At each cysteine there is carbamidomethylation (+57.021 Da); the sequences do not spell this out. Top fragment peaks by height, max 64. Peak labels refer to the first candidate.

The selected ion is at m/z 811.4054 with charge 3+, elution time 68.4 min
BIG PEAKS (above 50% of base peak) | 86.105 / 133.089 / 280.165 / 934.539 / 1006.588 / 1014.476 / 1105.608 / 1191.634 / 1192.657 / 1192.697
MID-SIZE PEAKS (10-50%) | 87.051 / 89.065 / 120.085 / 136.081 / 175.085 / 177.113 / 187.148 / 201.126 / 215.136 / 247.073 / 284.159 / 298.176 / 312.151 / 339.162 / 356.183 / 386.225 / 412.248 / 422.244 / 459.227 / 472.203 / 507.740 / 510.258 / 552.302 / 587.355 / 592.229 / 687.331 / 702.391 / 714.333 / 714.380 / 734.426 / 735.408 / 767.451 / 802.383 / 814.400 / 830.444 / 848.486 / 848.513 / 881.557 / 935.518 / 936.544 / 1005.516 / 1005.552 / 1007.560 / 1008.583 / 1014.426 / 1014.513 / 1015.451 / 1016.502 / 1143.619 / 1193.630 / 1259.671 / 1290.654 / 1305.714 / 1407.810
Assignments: 507.740 [y8 2+], 552.302 [y4], 714.333 [b7-NH3], 802.383 [y6], 830.444 [b8], 1014.476 [y8]
Putative peptide: FDLNAGIVLQAYIPDSYEYLK
Est. probability: 60%

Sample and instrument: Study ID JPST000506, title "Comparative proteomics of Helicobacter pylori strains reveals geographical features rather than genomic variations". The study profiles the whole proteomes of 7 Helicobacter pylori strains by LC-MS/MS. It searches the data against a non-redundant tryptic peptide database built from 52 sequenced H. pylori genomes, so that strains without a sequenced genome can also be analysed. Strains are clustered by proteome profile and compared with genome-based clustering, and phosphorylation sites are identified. Protease for the digest: trypsin.